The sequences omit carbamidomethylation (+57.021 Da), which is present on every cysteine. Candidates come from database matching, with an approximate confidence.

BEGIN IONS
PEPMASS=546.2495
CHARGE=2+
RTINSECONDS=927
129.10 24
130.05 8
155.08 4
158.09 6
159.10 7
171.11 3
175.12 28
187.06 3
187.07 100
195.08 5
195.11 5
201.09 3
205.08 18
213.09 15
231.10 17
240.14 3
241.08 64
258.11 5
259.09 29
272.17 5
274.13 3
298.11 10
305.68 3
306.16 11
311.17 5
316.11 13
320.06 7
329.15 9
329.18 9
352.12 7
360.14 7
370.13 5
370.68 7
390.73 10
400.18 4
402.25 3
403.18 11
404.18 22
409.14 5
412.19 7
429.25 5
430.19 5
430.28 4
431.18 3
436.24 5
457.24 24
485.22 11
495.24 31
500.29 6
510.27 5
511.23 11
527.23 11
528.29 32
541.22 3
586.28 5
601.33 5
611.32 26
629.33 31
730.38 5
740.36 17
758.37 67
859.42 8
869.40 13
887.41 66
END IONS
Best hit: KAEGAATEEEG, 99%
Mass error: +6.0 ppm | Matched intensity: 69% | Backbone bonds with an ion: 6 of 10 | Protein match: Brain acid soluble protein 1 (BASP1, P80723) | Measured neutral mass: 1090.484 Da | Cleavage: one end was not made by the enzyme | Stretches of unproven order: K1-E3, G4-A5, E10-G11
Interpreted peaks: y2-H2O = 187.07, int. AE = 201.09, y2 = 205.08, int. TE-H2O = 213.09, int. TE = 231.10, int. EE-H2O = 241.08, int. AEG = 258.11, int. EE = 259.09, b7-H2O 2+ = 306.16, b3-H2O = 311.17, y3-H2O = 316.11, int. AEGA = 329.15, b3 = 329.18, int. TEE = 360.14, b8-H2O 2+ = 370.68, a5 = 429.25, int. ATEE = 431.18, b5 = 457.24, a6 = 500.29, b6-H2O = 510.27, b6 = 528.29, a7 = 601.33, b7-H2O = 611.32, b7 = 629.33, a8 = 730.38, b8-H2O = 740.36, b8 = 758.37, a9 = 859.42, b9-H2O = 869.40, b9 = 887.41

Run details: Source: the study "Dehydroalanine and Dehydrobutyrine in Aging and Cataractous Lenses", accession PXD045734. The sample derives from Homo sapiens. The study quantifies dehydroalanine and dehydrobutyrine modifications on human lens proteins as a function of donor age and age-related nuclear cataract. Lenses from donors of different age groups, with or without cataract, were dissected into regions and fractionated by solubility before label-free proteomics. Lens regions homogenized and split into water-soluble, urea-soluble and urea-insoluble fractions; reduced, alkylated, trypsin-digested, STAGE-tip cleaned; nanoLC C18 90-min gradient, Q Exactive Plus, data-dependent HCD MS/MS. Sample details: material: lens fiber cells; extract: urea-insoluble fraction; lens region: outer nucleus. Digestion was done with trypsin. Note that fragmentation was by HCD.